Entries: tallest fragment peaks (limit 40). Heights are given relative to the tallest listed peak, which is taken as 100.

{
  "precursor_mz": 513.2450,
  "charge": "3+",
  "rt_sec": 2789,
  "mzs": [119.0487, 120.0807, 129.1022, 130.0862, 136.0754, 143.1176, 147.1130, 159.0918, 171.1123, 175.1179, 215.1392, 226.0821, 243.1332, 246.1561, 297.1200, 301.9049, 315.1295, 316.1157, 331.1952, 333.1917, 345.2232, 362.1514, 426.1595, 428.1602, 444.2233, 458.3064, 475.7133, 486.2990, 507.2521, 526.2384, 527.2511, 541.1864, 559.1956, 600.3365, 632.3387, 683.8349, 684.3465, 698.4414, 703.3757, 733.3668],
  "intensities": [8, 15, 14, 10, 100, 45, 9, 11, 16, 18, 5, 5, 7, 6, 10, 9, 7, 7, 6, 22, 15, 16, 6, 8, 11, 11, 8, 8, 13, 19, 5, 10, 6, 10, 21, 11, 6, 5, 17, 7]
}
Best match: ENAEDIYAGIEWK
Certainty: very high
Precursor mass error: +2.3 ppm | Share of listed intensity explained: 62% | Bond coverage: 6 of 12 | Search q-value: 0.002
Peak labels:
147.11 → y1
333.19 → y2
632.34 → y5
703.38 → y6
315.13 → b3
559.20 → b5
129.10 → y1-H2O
130.09 → y1-NH3
444.22 → y3-H2O
226.08 → b2-H2O
297.12 → b3-H2O
426.16 → b4-H2O
541.19 → b5-H2O
143.12 → internal GI-CO
171.11 → internal GI
215.14 → internal IE-CO
243.13 → internal IE
316.12 → internal AED
136.08 → Imm-Y
159.09 → Imm-W

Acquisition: Enzymatic digestion was performed using trypsin. Acquisition details: instrument Q Exactive, fragmentation HCD.